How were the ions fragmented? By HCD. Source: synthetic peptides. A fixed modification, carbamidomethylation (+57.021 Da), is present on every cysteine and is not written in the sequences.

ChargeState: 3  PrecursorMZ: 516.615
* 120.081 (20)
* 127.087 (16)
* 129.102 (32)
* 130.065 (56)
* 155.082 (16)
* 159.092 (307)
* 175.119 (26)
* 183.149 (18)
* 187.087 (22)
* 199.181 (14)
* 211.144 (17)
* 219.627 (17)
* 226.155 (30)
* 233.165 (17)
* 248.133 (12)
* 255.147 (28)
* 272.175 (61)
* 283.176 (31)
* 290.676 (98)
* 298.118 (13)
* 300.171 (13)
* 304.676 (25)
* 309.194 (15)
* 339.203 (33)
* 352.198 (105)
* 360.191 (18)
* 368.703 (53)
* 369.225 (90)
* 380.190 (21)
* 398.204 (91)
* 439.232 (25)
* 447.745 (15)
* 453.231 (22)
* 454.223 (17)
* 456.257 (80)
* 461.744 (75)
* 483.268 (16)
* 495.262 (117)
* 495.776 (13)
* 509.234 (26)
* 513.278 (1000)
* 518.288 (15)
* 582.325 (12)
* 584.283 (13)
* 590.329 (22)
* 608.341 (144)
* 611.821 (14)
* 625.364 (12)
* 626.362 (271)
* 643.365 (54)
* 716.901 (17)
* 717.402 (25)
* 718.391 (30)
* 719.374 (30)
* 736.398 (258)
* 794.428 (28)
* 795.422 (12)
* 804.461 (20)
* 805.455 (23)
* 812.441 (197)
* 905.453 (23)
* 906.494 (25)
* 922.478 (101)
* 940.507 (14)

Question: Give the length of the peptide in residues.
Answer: The peptide has 14 residues.

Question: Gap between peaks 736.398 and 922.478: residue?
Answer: The gap equals 186.080 and corresponds to tryptophan (W), which has a residue mass of 186.079.

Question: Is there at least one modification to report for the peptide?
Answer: No, none to report.

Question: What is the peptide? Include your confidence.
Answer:
* GPKDPLQWLGSPPR - confident

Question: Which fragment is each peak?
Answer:
m/z 127.087: a2
m/z 155.082: b2
m/z 159.092: imm(W)
m/z 175.119: y1
m/z 183.149: int PL-CO
m/z 211.144: int PL
m/z 219.627: y4-H2O^2+
m/z 226.155: int PK
m/z 248.133: b5^2+
m/z 255.147: y2-NH3
m/z 272.175: y2
m/z 283.176: b3
m/z 300.171: int WL
m/z 304.676: b6^2+
m/z 339.203: int PLQ
m/z 352.198: y3-NH3
m/z 360.191: b7-NH3^2+
m/z 368.703: b7^2+
m/z 369.225: y3
m/z 380.190: b4-H2O
m/z 398.204: b4
m/z 439.232: y4-NH3
m/z 453.231: b8-NH3^2+
m/z 456.257: y4
m/z 461.744: b8^2+
m/z 495.262: b5
m/z 513.278: y5
m/z 518.288: b9^2+
m/z 590.329: b6-H2O
m/z 608.341: b6
m/z 626.362: y6
m/z 718.391: b7-H2O
m/z 719.374: b7-NH3
m/z 736.398: b7
m/z 794.428: y7-H2O
m/z 795.422: y7-NH3
m/z 812.441: y7
m/z 905.453: b8-NH3
m/z 922.478: b8
m/z 940.507: y8

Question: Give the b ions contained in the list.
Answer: b2, b3, b4, b5, b6, b7, b8 and b9.

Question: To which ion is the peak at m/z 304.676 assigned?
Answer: The peak at m/z 304.676 belongs to b6^2+, i.e. the first 6 residues (GPKDPL), charge 2+.